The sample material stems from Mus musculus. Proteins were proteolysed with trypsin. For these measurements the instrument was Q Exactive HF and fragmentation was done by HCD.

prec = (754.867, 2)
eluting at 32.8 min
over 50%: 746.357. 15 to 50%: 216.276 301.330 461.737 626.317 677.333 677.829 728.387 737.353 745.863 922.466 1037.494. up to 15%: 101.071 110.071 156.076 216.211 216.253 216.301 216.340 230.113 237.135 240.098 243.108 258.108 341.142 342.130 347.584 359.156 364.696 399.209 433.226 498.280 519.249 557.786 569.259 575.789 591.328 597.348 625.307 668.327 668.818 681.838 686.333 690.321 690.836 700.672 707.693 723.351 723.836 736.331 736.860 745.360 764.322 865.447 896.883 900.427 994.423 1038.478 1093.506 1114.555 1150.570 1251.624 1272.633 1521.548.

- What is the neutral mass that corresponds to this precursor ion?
  The expression (m/z − 1.00728) × 2 evaluates to 1507.719 Da.

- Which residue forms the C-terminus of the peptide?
  Histidine, H.

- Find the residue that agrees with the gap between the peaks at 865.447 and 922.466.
  A difference of 57.019 is observed; it matches glycine (G), residue mass 57.021.

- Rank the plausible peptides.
  QETLDGHMVVRSH - high, 99%

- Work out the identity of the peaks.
  101.071 → a1
110.071 → imm. H
156.076 → y1
230.113 → a2
240.098 → b2-H2O
243.108 → y2
258.108 → b2
341.142 → b3-H2O
342.130 → b3-NH3
359.156 → b3
364.696 → y6++
399.209 → y3
433.226 → y7++
461.737 → y8++
498.280 → y4
519.249 → y9++
569.259 → b5-H2O
575.789 → y10++
597.348 → y5
625.307 → b11-NH3++
626.317 → y11++
668.327 → b12-H2O++
668.818 → b12-NH3++
677.333 → b12++
677.829 → b12++ isotope
681.838 → y12-H2O++
690.836 → y12++
728.387 → y6
745.863 → p-H2O++
746.357 → p-NH3++
764.322 → b7-NH3
865.447 → y7
922.466 → y8
994.423 → b9-NH3
1037.494 → y9
1093.506 → b10-NH3
1150.570 → y10
1251.624 → y11

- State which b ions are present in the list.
  b2, b3 and b12.

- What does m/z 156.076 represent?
  The identity of the m/z 156.076 peak is y1: the last residue (H), charge 1+.

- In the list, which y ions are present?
  y1, y2, y3, y4, y5, y6, y7, y8, y9, y10, y11 and y12.

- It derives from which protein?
  Neural cell adhesion molecule 1 (Ncam1, A0A0A6YY91), residues 321 to 333.